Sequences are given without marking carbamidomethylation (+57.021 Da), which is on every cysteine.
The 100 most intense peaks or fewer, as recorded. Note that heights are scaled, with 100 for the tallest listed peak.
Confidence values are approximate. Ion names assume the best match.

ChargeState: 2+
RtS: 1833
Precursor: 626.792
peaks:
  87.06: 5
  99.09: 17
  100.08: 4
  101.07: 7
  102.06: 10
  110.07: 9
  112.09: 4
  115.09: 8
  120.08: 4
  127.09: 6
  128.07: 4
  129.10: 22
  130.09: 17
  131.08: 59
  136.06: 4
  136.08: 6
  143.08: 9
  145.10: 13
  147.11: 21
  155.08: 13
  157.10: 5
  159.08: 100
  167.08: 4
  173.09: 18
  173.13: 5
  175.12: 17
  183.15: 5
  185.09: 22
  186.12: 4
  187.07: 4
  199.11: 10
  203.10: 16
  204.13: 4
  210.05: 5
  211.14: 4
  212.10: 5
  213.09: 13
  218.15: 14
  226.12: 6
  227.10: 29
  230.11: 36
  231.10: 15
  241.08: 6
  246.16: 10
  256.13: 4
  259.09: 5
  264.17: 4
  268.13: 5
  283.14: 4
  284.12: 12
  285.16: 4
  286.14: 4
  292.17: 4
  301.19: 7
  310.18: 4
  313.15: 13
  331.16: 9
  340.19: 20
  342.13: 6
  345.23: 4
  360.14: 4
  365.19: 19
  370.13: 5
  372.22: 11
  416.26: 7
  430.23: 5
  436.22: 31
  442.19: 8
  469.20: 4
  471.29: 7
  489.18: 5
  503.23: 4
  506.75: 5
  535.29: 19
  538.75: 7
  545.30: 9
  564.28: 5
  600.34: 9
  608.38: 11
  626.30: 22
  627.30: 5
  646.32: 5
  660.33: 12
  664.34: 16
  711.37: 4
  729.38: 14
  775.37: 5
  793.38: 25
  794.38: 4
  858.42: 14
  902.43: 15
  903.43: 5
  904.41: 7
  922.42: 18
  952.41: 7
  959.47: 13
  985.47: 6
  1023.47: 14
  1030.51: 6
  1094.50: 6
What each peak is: 147.11 y1 +K; 218.15 y2 +A; 365.19 y3 +M[+15.9949]; 436.22 y4 +A; 535.29 y5 +V; 664.34 y6 +E; 793.38 y7 +E; 922.42 y8 +E; 1023.47 y9 +T; 1094.50 y10 +A; 159.08 b2 +SA; 230.11 b3 +A; 331.16 b4 +T; 129.10 y1-18; 130.09 y1-17; 301.19 y3-64; 372.22 y4-64; 471.29 y5-64; 646.32 y6-18; 729.38 y7-64; 775.37 y7-18; 858.42 y8-64; 904.41 y8-18; 959.47 y9-64; 503.23 y9-18^2+; 1030.51 y10-64; 538.75 y10-18^2+; 212.10 b3-18; 313.15 b4-18; 442.19 b5-18; 131.08 a2; 115.09 int AA-28; 143.08 int AA; 145.10 int AT-28; 155.08 int AT-18; 173.09 int AT; 203.10 int TE-28; 213.09 int TE-18; 231.10 int TE; 241.08 int EE-18; 259.09 int EE; 342.13 int TEE-18; 360.14 int TEE; 489.18 int TEEE; 102.06 immonium E; 794.38 y7 isotope
Shortlist:
1) SAATEEEVAM[+15.9949]AK	confident
PTMs: oxidation on M10 | Calculated mass: 1251.5653 Da | Intensity explained: 63% | Taxon: Caenorhabditis elegans | Termini: one end was not made by the enzyme | Stretches of unproven order: S1-A2

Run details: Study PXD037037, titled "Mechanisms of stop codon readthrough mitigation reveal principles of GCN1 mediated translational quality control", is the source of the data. The study covers Caenorhabditis elegans and Homo sapiens. Proteins were proteolysed with trypsin. Precursors were fragmented using HCD; instrument: Q Exactive HF.